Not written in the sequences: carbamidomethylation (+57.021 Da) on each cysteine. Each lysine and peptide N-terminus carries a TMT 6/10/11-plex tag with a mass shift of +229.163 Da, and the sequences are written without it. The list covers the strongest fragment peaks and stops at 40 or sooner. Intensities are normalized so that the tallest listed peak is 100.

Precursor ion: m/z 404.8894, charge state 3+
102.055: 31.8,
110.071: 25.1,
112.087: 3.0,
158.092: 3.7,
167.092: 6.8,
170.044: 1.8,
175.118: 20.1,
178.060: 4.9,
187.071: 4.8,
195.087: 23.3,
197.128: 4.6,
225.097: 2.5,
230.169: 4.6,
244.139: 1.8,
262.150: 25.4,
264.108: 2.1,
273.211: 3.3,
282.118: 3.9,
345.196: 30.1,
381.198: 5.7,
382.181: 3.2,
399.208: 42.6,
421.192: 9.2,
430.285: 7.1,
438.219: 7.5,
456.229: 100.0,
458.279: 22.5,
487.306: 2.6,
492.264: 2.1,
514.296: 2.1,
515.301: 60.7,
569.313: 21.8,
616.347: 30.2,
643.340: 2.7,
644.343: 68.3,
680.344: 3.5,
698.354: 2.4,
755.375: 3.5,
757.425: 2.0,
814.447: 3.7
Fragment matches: 102.06 [immonium E], 110.07 [immonium H], 112.09 [immonium R-NH3], 158.09 [y1-NH3], 167.09 [internal GH-CO], 175.12 [y1], 187.07 [internal GE], 195.09 [internal GH], 225.10 [internal HS], 230.17 [cleaved tag], 244.14 [y2-H2O], 262.15 [y2], 264.11 [internal GHS-H2O], 282.12 [internal GHS], 345.20 [b1], 381.20 [y3-H2O], 382.18 [y3-NH3], 399.21 [y3], 430.29 [a2], 438.22 [y4-H2O], 456.23 [y4], 458.28 [b2], 487.31 [a3], 515.30 [b3], 569.31 [y5], 616.35 [a4], 644.34 [b4], 680.34 [y6-H2O], 698.35 [y6], 755.38 [y7], 757.43 [b5], 814.45 [b6]
Match: DLGEIGHSR [very high, 99%]
Calculated mass: 1211.6461 Da
Mass error: +0.2 ppm
Matched intensity: 95%
Taxon: Nematostella vectensis
Precursor neutral mass: 1211.646 Da
Residues whose order the peaks leave open: none

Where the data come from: Sample organism: Nematostella vectensis. Sample conditions: material: decellularized mesoglea (extracellular matrix). Peptides were generated by digestion with trypsin. The data come from Q Exactive.